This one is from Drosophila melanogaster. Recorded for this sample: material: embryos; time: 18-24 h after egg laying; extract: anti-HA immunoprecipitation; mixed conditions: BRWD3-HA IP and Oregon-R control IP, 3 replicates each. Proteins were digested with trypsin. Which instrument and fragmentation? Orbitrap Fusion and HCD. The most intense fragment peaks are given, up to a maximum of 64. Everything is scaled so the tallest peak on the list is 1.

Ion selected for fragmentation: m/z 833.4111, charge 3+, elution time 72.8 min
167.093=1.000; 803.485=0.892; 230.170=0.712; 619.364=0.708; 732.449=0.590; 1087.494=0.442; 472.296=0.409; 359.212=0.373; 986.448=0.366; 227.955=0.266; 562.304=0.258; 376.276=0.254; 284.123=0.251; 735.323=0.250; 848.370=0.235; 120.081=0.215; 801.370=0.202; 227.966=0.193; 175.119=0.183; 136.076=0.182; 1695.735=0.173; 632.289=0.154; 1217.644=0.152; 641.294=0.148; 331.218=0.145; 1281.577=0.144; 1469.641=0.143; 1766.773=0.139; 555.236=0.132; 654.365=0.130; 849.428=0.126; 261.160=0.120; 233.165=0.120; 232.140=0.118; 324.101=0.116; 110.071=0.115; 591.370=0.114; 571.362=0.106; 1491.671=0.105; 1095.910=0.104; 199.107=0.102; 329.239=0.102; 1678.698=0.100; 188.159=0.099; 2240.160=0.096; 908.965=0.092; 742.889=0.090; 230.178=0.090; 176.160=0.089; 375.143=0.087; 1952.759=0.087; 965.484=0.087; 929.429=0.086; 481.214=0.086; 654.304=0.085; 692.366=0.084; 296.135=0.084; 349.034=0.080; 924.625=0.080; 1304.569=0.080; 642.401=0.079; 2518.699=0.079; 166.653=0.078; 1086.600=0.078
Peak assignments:
175.119: y(1)+ +R
232.140: y(2)+ +G
555.236: y(4)+ +YC[+57.0215]
654.304: y(5)+ +V
801.370: y(6)+ +F
929.429: y(7)+ +Q
986.448: y(8)+ +G
1087.494: y(9)+ +T
1281.577: y(10)+ +H[+57.0215]
641.294: y(10)++
1469.641: y(12)+ +GM
735.323: y(12)++
1695.735: y(14)+ +PE
848.370: y(14)++
1766.773: y(15)+ +A
359.212: b(1)+ +[+229.1629]-E
472.296: b(2)+ +L
619.364: b(3)+ +F
732.449: b(4)+ +I
803.485: b(5)+ +A
1086.600: b(8)+ +PEG
1217.644: b(9)+ +M
849.428: b(13)++
375.143: y(3)-NH3+
632.289: y(10)-H2O++
1678.698: y(14)-NH3+
331.218: a(1)+
591.370: a(3)+
233.165: internal LF-CO
261.160: internal LF
284.123: internal PEG
296.135: internal H[+57.0215]T
324.101: internal YC[+57.0215]
481.214: internal H[+57.0215]TGQ
110.071: Imm-H
120.081: Imm-F
136.076: Imm-Y
230.170: intact tag
Peptide: [+229.1629]-ELFIAPEGMH[+57.0215]TGQFVYC[+57.0215]GR
Confidence: highly likely
PTMs: a TMT 6/10/11-plex tag on the N-terminus, carbamidomethylation on H10 and carbamidomethylation on C17; Molecular formula: C109[13C]4H169N28[15N]O31S2; Calculated mass: 2497.2085 Da; Intensity explained: 69%; Measured neutral mass: 2497.211 Da